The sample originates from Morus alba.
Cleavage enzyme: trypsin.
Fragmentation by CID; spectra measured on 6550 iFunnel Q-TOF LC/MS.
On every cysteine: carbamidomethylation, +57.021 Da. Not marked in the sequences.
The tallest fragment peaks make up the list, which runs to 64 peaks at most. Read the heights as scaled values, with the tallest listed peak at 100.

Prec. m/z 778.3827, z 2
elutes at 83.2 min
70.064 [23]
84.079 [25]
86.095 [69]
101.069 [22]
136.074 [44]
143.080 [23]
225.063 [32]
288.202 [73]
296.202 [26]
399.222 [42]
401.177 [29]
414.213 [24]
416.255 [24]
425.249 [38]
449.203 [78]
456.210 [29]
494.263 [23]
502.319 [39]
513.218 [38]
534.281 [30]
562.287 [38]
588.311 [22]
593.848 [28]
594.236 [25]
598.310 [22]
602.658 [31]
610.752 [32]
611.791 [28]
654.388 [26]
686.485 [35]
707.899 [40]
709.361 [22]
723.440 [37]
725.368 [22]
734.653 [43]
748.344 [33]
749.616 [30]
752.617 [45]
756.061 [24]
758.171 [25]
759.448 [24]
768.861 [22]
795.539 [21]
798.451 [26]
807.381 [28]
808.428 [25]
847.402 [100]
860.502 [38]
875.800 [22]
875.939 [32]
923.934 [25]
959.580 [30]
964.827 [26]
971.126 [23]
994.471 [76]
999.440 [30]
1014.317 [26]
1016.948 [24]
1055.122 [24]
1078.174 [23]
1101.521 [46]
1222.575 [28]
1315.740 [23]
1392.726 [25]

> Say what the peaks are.
* 288.202 = y2
* 416.255 = y3
* 588.311 = y5
* 748.344 = y6
* 847.402 = y7
* 994.471 = y8
* 1222.575 = y10
* 611.791 = y10^2
* 449.203 = b4
* 562.287 = b5
* 709.361 = b6
* 808.428 = b7
* 399.222 = internal-GLDI
* 86.095 = imm(L/I)
* 101.069 = imm(Q)
* 136.074 = imm(Y)

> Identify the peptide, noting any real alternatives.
{"YGLDIFVCGDQIR": 0.99}

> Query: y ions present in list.
y2, y3, y5, y6, y7, y8 and y10.